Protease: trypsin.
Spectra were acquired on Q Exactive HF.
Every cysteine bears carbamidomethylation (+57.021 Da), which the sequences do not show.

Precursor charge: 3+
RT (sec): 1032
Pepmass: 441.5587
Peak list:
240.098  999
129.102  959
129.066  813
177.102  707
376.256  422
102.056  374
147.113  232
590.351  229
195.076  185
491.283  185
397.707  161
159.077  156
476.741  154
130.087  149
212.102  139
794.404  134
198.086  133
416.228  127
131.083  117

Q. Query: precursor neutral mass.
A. 1321.654 Da. Working: subtract the proton mass 1.00728 from the m/z, then multiply by 3.

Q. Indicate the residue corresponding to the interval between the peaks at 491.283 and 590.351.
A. Peak-to-peak difference 99.068; matches valine (V), residue mass 99.068.

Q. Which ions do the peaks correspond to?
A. a1 102.056, y1-H2O 129.102, y1-NH3 130.087, int(GT-CO) 131.083, y1 147.113, int(GT) 159.077, b2-H2O 240.098, y3 376.256, y7++ 397.707, y9++ 476.741, y4 491.283, y5 590.351, y7 794.404

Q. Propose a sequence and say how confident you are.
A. EQLGTGM(+15.99)VDTKK (firm)

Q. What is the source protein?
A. Elongation factor Ts (tsf, A0A4Y3QPW3, Microbacterium testaceum), residues 14 to 25; it is shared, with other genes numbering 1.

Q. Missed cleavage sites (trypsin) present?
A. The number of missed sites is 1: after K11.

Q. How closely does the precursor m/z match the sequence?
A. The calculated m/z is 441.5589, so the error is -0.4 ppm.

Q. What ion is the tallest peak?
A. At m/z 240.098: b2-H2O, corresponding to the first 2 residues (EQ), charge 1+ after loss of water.